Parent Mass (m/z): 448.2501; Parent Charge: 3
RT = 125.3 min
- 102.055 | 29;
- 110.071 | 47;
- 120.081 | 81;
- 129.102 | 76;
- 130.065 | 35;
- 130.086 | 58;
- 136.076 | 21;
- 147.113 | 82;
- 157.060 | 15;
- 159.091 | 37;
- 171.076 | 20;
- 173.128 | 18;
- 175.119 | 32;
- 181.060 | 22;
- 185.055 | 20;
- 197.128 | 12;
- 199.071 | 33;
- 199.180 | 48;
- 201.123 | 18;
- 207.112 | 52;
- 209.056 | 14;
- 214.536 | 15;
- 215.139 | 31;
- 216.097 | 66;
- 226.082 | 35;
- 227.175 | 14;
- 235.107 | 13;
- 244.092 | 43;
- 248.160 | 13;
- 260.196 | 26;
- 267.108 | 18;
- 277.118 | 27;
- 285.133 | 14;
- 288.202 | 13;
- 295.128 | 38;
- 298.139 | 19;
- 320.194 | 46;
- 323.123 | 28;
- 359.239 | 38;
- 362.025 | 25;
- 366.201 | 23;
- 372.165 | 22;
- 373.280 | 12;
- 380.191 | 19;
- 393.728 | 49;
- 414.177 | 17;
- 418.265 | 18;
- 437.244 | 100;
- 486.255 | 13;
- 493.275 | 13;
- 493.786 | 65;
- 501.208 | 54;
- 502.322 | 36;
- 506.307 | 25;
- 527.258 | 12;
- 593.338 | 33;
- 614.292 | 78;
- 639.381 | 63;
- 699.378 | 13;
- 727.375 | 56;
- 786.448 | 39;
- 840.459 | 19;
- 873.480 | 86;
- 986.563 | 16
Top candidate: NEILSFHEILK
Confidence in the match: firm
Elemental formula: C62H99N15O18
Calculated mass: 1341.7293 Da
Explained intensity: 64%
Bond coverage: 9 of 10
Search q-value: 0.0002
Peak assignments: imm(E) 102.06, imm(H) 110.07, imm(F) 120.08, y1-H2O 129.10, y1-NH3 130.09, y1 147.11, LS-CO internal 173.13, IL-CO internal 199.18, LS internal 201.12, SF-CO internal 207.11, a2 216.10, b2-H2O 226.08, IL internal 227.18, SF internal 235.11, b2 244.09, y2 260.20, HE internal 267.11, FH internal 285.13, y5++ 320.19, SFH internal 372.17, y3 373.28, HEI internal 380.19, y6++ 393.73, FHE internal 414.18, y7++ 437.24, HEIL internal 493.28, y8++ 493.79, SFHE internal 501.21, y4 502.32, FHEI internal 527.26, y5 639.38, y6 786.45, y7 873.48, y8 986.56

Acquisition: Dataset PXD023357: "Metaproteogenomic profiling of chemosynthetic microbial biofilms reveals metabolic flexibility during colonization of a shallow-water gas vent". The sample: organism: microbial mat metagenome (Epsilon- and Gammaproteobacteria); material: filamentous microbial biofilm; setting: shallow-water marine gas vent, about 3 m depth; extract: total protein, Laemmli buffer and urea, in-gel trypsin digest; method: label-free nanoLC-MS/MS, C18, Q Exactive HF, data-dependent acquisition. Proteins were digested with trypsin.